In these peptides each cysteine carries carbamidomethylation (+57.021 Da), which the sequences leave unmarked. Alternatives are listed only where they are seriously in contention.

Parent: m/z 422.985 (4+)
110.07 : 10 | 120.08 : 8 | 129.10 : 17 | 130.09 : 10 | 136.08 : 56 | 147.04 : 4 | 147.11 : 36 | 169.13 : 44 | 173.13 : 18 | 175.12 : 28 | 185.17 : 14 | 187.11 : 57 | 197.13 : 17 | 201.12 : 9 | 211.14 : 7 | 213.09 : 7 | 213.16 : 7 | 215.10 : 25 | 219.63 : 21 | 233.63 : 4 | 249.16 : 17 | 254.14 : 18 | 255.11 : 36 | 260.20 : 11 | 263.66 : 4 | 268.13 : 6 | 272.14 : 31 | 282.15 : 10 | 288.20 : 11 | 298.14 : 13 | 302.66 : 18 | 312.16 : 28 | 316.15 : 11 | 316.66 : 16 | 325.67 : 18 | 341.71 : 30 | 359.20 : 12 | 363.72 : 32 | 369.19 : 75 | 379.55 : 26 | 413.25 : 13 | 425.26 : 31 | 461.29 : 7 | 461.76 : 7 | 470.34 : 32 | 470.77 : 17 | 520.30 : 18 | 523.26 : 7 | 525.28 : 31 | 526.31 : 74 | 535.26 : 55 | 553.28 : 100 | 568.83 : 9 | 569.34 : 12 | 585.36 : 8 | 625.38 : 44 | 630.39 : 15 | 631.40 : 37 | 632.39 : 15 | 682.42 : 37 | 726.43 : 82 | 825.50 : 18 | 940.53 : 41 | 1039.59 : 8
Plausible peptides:
  DRPPSPVN[Deamidated]VTVTHLR: 0.99
PTMs: deamidation on N8; Chemical formula: C73H121N23O23; Cleavages seen: 13 of 14; From protein: Fibronectin type III domain-containing protein 4 (FNDC4, Q9H6D8); Location: 45-59; Taxon: Homo sapiens; Precursor neutral mass: 1687.911 Da; Residues whose order the peaks leave open: D1-R2
Annotated peaks:
mz,ion
175.12,y1
288.20,y2
425.26,y3
526.31,y4
263.66,y4++
625.38,y5
726.43,y6
363.72,y6++
825.50,y7
413.25,y7++
940.53,y8
470.77,y8++
1039.59,y9
520.30,y9++
568.83,y10++
379.55,y10+++
272.14,b2
369.19,b3
233.63,b4++
553.28,b5
325.67,b6++
461.76,y8-H2O++
255.11,b2-NH3
535.26,b5-H2O
268.13,b5-H2O++
316.66,b6-H2O++
525.28,a5
169.13,internal PV-CO
173.13,internal VT-CO
187.11,internal VN[Deamidated]-CO
197.13,internal PV
201.12,internal VT
215.10,internal VN[Deamidated]
298.14,internal N[Deamidated]VT-H2O
312.16,internal PVN[Deamidated]
316.15,internal N[Deamidated]VT
110.07,H immonium
569.34,y10++ iso1

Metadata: The origin of the sample is Homo sapiens. How were the ions fragmented? By HCD.